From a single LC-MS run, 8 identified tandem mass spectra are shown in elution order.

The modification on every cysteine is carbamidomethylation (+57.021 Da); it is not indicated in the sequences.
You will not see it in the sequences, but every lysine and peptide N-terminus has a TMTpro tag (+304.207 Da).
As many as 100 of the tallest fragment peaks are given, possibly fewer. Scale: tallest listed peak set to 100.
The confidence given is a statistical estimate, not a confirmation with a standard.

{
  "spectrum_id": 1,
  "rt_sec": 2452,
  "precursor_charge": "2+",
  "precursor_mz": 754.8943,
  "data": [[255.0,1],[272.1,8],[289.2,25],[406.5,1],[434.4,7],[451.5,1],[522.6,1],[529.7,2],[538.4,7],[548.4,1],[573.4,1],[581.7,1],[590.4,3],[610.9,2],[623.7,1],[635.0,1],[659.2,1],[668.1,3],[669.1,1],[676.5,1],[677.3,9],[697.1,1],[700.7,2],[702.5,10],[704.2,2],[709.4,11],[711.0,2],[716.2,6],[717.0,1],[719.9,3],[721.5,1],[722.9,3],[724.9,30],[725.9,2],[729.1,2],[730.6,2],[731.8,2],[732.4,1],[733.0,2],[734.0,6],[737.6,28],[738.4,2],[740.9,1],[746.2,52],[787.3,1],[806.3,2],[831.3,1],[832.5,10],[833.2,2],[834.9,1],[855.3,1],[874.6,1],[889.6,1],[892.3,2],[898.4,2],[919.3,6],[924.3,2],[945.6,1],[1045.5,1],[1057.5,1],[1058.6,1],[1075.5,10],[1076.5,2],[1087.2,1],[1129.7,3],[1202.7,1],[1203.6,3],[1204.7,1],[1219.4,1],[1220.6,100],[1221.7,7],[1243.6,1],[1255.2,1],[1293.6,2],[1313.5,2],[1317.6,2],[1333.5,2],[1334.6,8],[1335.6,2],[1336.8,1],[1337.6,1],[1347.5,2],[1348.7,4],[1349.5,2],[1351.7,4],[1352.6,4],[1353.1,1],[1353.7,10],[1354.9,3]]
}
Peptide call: ERLELCDNR
ID confidence: 99%
PTMs: only the fixed ones; Backbone bonds with an ion: 6 of 8
Identified fragments:
y2 +NR 289.2
y5 +LCD 677.3
y6 +E 806.3
y7 +L 919.3
y8 +R 1075.5
y8²⁺ 538.4
b1 +E 434.4
b2 +R 590.4
b4 +LE 832.5
b7 +LCD 1220.6
b7²⁺ 610.9
b8 +N 1334.6
y2-NH3 272.1
b7-NH3 1203.6
b8-NH3 1317.6
parent-H2O²⁺ 746.2
y8 M+1 1076.5
b7-NH3 M+1 1204.7
b7 M+1 1221.7
b8 M+1 1335.6

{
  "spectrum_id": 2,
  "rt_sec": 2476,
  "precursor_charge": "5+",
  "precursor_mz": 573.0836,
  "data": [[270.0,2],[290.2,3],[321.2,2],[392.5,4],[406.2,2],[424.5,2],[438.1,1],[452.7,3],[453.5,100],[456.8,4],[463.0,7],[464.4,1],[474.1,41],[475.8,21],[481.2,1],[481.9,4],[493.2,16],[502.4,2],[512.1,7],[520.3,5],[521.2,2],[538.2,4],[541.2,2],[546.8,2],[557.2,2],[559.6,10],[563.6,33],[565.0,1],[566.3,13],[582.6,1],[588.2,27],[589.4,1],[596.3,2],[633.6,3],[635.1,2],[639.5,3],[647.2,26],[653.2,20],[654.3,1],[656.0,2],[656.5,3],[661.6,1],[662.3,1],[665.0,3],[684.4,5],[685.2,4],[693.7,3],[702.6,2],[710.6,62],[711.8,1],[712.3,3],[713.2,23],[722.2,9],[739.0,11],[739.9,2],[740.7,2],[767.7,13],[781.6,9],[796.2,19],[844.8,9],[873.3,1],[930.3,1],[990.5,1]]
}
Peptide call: APKPDGPGGGPGGSHMGGNYGDDR
ID confidence: 99%
PTMs: only the fixed ones; Backbone bonds with an ion: 8 of 23
Identified fragments:
y2 +DR 290.2
y12²⁺ 633.6
y14²⁺ +PG 710.6
y14³⁺ 474.1
y15²⁺ +G 739.0
y16²⁺ +G 767.7
y18²⁺ +PG 844.8
y18³⁺ 563.6
b3²⁺ +APK 453.5
b5²⁺ +PD 559.6
b6²⁺ +G 588.2
b10²⁺ or y6-NH3 722.2
y17²⁺ or y7 796.2

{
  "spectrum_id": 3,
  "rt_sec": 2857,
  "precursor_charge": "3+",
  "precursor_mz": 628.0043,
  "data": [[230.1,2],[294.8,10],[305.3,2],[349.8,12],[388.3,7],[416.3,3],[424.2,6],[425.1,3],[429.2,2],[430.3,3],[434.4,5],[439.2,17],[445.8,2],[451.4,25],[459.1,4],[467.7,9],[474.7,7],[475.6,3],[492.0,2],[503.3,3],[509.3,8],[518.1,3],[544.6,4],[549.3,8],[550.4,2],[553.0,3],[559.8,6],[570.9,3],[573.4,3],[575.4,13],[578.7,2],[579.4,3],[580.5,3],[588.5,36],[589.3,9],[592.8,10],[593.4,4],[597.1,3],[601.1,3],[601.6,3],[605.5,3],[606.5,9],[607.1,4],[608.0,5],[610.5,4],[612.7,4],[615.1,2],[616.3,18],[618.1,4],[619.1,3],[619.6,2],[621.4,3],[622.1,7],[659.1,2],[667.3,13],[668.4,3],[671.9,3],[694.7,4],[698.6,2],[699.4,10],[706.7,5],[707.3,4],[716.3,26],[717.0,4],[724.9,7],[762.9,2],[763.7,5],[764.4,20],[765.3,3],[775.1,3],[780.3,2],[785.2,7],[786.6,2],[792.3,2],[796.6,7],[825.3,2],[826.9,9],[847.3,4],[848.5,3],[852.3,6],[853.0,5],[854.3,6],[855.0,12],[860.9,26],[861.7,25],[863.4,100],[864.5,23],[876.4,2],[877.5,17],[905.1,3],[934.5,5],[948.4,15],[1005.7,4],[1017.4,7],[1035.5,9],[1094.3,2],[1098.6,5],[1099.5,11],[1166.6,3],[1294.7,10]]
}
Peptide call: EDSQLASMQHK
ID confidence: 99%
PTMs: only the fixed ones; Backbone bonds with an ion: 9 of 10
Identified fragments:
y1 +K 451.4
y2 +H 588.5
y2²⁺ 294.8
y5 +SMQ 934.5
y5²⁺ 467.7
y6 +A 1005.7
y6²⁺ 503.3
y7²⁺ +L 559.8
y9²⁺ +SQ 667.3
y10²⁺ +D 724.9
b2 +ED 549.3
b4 +SQ 764.4
b5 +L 877.5
b5²⁺ 439.2
b6 +A 948.4
b7 +S 1035.5
b8 +M 1166.6
b9 +Q 1294.7
y3-NH3 699.4
b2 M+1 550.4
y2 M+1 589.3
b4 M+1 765.3

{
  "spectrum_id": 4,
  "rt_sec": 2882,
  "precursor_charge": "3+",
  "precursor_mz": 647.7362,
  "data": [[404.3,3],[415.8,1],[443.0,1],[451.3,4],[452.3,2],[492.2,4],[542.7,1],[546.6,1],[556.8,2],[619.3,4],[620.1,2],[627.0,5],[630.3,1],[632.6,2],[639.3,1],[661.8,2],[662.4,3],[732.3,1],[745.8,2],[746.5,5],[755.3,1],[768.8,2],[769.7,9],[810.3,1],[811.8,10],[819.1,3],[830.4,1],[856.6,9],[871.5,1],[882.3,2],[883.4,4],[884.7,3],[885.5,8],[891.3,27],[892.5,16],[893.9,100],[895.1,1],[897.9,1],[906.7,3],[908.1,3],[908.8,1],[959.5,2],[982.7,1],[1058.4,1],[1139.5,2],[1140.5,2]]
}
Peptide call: VTNPNEVKK
ID confidence: 90%
PTMs: only the fixed ones; Backbone bonds with an ion: 4 of 8
Identified fragments:
y1 +K 451.3
y6²⁺ 662.4
y8²⁺ +TN 769.7
b1 +V 404.3
b3 +TN 619.3
b6 +PNE 959.5

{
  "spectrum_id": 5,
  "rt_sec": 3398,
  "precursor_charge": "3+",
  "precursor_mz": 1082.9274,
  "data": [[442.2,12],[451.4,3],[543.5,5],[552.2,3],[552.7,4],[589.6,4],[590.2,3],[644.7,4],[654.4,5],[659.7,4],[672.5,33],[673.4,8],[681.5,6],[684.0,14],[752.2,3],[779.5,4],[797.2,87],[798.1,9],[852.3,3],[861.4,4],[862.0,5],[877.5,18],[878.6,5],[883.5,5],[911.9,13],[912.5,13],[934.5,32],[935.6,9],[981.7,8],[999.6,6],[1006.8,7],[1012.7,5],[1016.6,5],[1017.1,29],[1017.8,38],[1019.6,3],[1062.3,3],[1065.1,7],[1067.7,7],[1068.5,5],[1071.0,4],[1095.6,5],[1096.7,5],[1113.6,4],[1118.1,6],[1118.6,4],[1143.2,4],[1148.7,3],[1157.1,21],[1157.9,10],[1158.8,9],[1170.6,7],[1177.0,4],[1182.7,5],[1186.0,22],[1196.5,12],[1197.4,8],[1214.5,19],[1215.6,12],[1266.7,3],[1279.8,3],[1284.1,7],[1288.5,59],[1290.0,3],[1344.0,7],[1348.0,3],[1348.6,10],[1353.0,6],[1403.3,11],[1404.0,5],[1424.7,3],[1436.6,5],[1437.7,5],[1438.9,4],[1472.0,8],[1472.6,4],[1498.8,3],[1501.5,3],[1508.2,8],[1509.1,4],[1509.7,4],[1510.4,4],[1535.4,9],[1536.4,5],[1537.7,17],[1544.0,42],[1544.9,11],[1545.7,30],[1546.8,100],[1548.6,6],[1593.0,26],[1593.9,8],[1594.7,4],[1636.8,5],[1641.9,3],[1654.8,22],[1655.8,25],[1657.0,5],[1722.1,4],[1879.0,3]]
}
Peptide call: HTEPNETTPLTEPEKGPVETK
ID confidence: 99%
PTMs: only the fixed ones; Backbone bonds with an ion: 16 of 20
Identified fragments:
y1 +K 451.4
y3 +ET 681.5
y5 +PV 877.5
y6 +G 934.5
y7²⁺ +K 684.0
y9 +PE 1593.0
y9²⁺ 797.2
y10 +E 1722.1
y10²⁺ 861.4
y11²⁺ +T 911.9
y13²⁺ +PL 1017.1
y14²⁺ +T 1067.7
y15²⁺ +T 1118.1
y16²⁺ +E 1182.7
y18²⁺ +PN 1288.5
y19²⁺ +E 1353.0
y20²⁺ +T 1403.3
b2 +HT 543.5
b3 +E 672.5
b5 +PN 883.5
b6 +E 1012.7
b7 +T 1113.6
b8 +T 1214.5
b10 +PL 1424.7
b12 +TE 1654.8
b15²⁺ +PEK 1157.1
b16²⁺ +G 1186.0
b19²⁺ +PVE 1348.6
b3-H2O 654.4
b7-H2O 1095.6
b8-H2O 1196.5
b12-H2O 1636.8
b1 or b5²⁺ 442.2
b3 M+1 673.4
y5 M+1 878.6
y6 M+1 935.6
b7-H2O M+1 1096.7
b8-H2O M+1 1197.4
b8 M+1 1215.6
y9 M+1 1593.9
b12 M+1 1655.8

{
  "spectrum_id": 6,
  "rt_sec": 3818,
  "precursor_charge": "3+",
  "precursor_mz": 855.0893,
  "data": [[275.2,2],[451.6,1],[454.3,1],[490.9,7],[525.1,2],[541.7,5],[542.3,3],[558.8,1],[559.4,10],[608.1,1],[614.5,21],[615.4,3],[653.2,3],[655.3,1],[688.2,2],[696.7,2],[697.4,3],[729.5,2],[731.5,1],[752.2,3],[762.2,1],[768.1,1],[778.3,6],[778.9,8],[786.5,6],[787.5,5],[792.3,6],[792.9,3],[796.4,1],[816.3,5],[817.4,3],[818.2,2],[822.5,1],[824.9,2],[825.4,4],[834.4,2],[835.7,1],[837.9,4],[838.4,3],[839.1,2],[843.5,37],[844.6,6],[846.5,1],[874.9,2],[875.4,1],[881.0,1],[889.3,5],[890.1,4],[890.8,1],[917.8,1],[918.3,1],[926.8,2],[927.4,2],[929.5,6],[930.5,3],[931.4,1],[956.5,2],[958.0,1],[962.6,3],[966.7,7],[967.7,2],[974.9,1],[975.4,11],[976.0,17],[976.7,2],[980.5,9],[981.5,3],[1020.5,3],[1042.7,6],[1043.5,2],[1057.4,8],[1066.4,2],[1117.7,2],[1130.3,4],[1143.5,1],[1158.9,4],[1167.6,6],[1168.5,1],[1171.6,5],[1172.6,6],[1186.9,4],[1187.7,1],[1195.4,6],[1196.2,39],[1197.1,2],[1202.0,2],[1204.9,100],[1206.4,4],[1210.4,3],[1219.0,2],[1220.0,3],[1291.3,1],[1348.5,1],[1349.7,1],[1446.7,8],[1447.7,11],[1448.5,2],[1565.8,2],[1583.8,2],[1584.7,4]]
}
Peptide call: GYQYILECDHHGGDYK
ID confidence: 99%
PTMs: only the fixed ones; Backbone bonds with an ion: 11 of 15
Identified fragments:
y2 +YK 614.5
y4 +GD 786.5
y5 +G 843.5
y6 +H 980.5
y6²⁺ 490.9
y7²⁺ +H 559.4
b3 +GYQ 653.2
b4 +Y 816.3
b5 +I 929.5
b6 +L 1042.7
b7 +E 1171.6
b9 +CD 1446.7
b10 +H 1583.8
b10²⁺ 792.3
b14²⁺ 975.4
b15²⁺ +Y 1057.4
y5-H2O 825.4
y6-H2O 962.6
y2 M+1 615.4
b4 M+1 817.4
y5 M+1 844.6
b5 M+1 930.5
y6 M+1 981.5

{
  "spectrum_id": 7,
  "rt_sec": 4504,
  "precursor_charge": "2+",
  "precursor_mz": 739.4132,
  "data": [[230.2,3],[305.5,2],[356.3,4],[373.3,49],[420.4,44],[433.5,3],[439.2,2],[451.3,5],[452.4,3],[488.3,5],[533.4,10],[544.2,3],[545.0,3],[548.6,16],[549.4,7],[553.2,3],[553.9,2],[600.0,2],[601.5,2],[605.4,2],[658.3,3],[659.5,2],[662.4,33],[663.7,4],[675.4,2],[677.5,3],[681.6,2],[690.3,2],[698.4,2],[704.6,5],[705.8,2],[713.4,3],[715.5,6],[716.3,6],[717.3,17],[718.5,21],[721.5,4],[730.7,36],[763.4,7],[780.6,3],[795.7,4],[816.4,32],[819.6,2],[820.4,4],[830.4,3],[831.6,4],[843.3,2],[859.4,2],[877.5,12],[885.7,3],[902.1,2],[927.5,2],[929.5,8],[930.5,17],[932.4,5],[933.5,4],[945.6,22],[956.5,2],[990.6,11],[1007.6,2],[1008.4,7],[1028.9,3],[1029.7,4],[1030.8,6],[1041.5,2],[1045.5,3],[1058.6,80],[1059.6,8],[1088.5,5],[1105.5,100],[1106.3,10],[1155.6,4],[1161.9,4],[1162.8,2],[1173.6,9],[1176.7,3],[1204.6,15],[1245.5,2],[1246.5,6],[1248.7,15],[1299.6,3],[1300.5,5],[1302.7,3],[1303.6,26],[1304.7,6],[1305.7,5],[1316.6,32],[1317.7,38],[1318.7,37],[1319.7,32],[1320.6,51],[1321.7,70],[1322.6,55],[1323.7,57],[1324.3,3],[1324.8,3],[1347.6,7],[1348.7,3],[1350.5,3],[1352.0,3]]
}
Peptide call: DIETNLDVVR
ID confidence: 99%
PTMs: only the fixed ones; Backbone bonds with an ion: 9 of 9
Identified fragments:
y3 +VVR 373.3
y4 +D 488.3
y5 +L 601.5
y6 +N 715.5
y7 +T 816.4
y8 +E 945.6
y9 +I 1058.6
b1 +D 420.4
b2 +I 533.4
b3 +E 662.4
b4 +T 763.4
b5 +N 877.5
b6 +L 990.6
b7 +D 1105.5
b8 +V 1204.6
b9 +V 1303.6
y3-NH3 356.3
y6-NH3 698.4
y8-H2O 927.5
b5-H2O 859.4
b7-NH3 1088.5
a8 1176.7
parent-H2O²⁺ 730.7
y9 M+1 1059.6
b7 M+1 1106.3
b9 M+1 1304.7

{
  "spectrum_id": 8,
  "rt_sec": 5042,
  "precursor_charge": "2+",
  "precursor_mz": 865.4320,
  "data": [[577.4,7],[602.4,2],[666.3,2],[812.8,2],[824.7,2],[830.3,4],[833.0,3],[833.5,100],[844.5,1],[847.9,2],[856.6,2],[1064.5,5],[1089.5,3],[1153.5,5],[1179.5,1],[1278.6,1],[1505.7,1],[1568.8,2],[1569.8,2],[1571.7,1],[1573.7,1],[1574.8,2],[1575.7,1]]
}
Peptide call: M[+15.9949]VDMLQDSFPAR
ID confidence: 90%
PTMs: oxidation on M1; Backbone bonds with an ion: 2 of 11
Identified fragments:
y5 577.4
y9 1064.5
b7 1153.5
parent-H2O²⁺ 856.6

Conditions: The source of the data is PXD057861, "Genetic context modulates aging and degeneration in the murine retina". The sample under study is from Mus musculus. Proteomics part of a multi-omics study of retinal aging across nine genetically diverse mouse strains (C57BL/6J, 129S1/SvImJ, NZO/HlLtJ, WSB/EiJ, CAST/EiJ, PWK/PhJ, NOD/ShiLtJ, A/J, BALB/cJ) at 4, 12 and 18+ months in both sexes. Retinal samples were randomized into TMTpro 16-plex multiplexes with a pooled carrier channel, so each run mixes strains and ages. Recorded for this sample: material: retina; mixed conditions: nine mouse strains at 4, 12 and 18 months, both sexes, plus pooled carrier channel. Digestion was done with trypsin. Tandem mass spectra were obtained on Orbitrap Eclipse by means of CID fragmentation. Fragment masses are of low resolution, good to about 0.5 m/z.